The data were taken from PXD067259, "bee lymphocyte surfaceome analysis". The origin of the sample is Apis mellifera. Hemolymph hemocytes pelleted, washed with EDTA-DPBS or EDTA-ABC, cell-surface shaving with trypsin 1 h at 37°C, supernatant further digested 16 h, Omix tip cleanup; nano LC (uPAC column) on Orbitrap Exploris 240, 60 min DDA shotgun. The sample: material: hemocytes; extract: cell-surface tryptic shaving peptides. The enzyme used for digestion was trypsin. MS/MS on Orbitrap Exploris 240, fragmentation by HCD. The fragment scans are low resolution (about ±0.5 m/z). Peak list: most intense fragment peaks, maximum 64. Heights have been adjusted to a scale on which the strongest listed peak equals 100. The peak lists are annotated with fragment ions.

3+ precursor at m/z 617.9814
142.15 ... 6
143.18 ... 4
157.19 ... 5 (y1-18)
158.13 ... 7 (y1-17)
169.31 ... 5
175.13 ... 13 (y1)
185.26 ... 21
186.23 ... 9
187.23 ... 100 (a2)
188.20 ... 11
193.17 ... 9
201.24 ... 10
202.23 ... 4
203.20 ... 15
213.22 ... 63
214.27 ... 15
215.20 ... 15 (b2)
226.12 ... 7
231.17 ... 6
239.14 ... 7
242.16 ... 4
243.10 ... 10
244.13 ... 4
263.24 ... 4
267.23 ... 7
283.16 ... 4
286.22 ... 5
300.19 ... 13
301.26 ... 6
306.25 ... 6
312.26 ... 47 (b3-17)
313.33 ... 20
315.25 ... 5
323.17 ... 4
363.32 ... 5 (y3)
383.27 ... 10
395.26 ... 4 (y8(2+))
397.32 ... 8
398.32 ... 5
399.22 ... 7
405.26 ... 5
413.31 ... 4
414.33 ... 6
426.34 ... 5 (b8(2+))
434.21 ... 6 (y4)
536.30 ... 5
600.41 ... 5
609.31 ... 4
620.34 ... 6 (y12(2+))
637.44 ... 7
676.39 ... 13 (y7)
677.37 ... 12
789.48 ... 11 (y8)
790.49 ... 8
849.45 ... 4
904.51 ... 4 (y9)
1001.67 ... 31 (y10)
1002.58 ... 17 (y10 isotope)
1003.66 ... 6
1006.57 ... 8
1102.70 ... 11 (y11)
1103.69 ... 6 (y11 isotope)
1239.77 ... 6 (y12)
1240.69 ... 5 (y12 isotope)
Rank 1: TINQGVHTPDLGGQATSR
Match confidence: firm, 99%
Molecular formula: C76H126N26O28; Explained intensity: 45%; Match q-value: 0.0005; Stretches of unproven order: T1-I2, N3-V6, G12-Q14, T16-S17